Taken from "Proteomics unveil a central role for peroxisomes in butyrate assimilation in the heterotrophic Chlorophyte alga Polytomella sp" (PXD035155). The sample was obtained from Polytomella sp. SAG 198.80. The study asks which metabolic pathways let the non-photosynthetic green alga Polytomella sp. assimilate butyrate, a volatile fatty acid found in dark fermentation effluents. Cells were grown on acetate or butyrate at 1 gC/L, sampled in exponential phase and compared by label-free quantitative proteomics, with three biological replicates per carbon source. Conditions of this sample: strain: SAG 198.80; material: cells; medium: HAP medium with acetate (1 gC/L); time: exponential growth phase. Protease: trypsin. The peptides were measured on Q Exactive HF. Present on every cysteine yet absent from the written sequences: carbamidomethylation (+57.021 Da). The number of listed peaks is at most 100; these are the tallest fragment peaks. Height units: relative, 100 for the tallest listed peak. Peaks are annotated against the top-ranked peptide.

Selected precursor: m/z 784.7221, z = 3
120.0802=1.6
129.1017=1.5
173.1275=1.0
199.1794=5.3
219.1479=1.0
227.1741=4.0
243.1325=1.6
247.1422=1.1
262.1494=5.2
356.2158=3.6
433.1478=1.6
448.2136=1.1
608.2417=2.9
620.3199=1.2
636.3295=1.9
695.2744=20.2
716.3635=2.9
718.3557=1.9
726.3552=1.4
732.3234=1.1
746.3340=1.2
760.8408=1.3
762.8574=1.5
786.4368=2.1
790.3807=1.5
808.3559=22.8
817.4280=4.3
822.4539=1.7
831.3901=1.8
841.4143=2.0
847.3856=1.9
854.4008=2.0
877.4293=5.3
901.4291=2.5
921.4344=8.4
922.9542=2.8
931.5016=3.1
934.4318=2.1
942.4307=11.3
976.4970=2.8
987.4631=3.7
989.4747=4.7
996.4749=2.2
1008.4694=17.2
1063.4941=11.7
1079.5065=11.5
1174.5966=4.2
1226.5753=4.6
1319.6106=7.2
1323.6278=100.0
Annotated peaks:
immonium F	120.08
a2	199.18
b2	227.17
internal IE	243.13
y2	262.15
b3	356.22
internal CSGQ	433.15
y4	448.21
y5	608.24
y6	695.27
b6	716.36
y7	808.36
b8	901.43
y8	921.43
y17^2+	942.43
y9	1008.47
y19^2+	1063.49
y10	1079.51
y11	1226.58
y12	1323.63
Likeliest peptide: IIELCSGQKPFASILSCADSR
How sure: 0.99
Modified residues: only the fixed ones | Elemental formula: C100H166N28O33S2 | Monoisotopic mass: 2351.1614 Da | Precursor error: -7.2 ppm | Bond coverage: 15 of 20 | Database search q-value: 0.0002 | Protein match: Carbonic anhydrase (PPAR00522_LOCUS15150, A0A7S0VDS3) | Stretches of unproven order: C5-S6, G7-Q8, A18-D19, S20-R21